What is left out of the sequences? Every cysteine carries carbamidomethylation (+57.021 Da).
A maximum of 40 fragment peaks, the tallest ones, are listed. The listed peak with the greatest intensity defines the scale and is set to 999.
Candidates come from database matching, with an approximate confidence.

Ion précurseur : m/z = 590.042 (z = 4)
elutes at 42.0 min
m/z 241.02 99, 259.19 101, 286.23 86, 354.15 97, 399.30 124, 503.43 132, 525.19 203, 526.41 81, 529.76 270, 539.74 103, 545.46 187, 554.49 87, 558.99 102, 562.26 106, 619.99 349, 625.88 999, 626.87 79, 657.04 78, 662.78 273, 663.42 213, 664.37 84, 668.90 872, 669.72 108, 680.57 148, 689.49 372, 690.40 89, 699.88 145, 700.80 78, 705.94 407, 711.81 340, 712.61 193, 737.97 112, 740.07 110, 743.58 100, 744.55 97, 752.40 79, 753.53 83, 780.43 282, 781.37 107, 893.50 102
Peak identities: 354.15 = b3; 625.88 = y15+++; 668.90 = y16+++; 689.49 = y11++; 711.81 = y17+++; 737.97 = b18+++; 752.40 = b6
Peptide call: (-17.03)-QLEELRVENEELRGEHEHK
Confidence: probable, 90%
Next best: none in contention
Modifications: cyclisation to pyroglutamate on the N-terminus | Molecular formula: C99H157N31O36 | Matched intensity: 37% | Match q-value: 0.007 | Taxon: Trypanosoma cruzi | Precursor neutral mass: 2356.139 Da | Order not shown by the fragments: Q1-L2, L5-R6, V7-E8, N9-H18

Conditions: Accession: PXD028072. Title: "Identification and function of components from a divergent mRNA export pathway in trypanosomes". Sample organism: Trypanosoma cruzi Dm28c. Recorded for this sample: strain: Dm28c; genotype: wild type. Protein cleavage by trypsin. Mass spectrometer: LTQ Orbitrap XL ETD. The fragment scans are low resolution (about ±0.5 m/z).